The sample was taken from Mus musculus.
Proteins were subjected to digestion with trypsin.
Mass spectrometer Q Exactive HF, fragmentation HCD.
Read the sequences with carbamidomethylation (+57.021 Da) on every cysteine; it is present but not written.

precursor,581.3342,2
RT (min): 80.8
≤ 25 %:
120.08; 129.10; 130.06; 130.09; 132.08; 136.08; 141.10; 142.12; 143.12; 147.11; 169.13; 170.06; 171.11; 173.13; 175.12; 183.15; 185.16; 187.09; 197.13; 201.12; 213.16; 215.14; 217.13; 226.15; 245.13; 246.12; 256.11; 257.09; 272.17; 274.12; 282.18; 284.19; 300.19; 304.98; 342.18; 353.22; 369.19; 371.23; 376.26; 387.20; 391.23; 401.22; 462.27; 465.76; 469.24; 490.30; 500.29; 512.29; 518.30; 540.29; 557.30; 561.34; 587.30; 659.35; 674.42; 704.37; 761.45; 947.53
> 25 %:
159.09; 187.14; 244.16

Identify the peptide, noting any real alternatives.
- TLWSLVAFPK, probability 0.99

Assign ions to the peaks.
187.14: a2, 159.09: imm. W, 244.16: y2, 761.45: y7, 947.53: y8, 391.23: y3, 215.14: b2, 120.08: imm. F, 462.27: y4, 371.23: SLVA internal, 147.11: y1, 561.34: y5, 129.10: y1-H2O, 226.15: y2-H2O, 674.42: y6, 369.19: LWS-H2O internal, 300.19: SLV internal, 143.12: VA-CO internal, 130.09: y1-NH3, 201.12: SL internal, 274.12: WS internal, 284.19: LVA internal, 256.11: WS-H2O internal, 401.22: b3, 173.13: SL-CO internal, 387.20: LWS internal, 213.16: LV internal, 185.16: LV-CO internal, 465.76: y8-NH3^2+, 171.11: VA internal, 500.29: LWSL internal, 282.18: SLV-H2O internal, 197.13: b2-H2O, 217.13: FP-CO internal, 245.13: FP internal, 246.12: WS-CO internal

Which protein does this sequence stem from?
Cullin-5 (Cul5, Q9D5V5), residues 633 to 642.

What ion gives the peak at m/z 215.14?
The ion observed at m/z 215.14 is b2. It represents the first 2 residues (TL), charge 1+.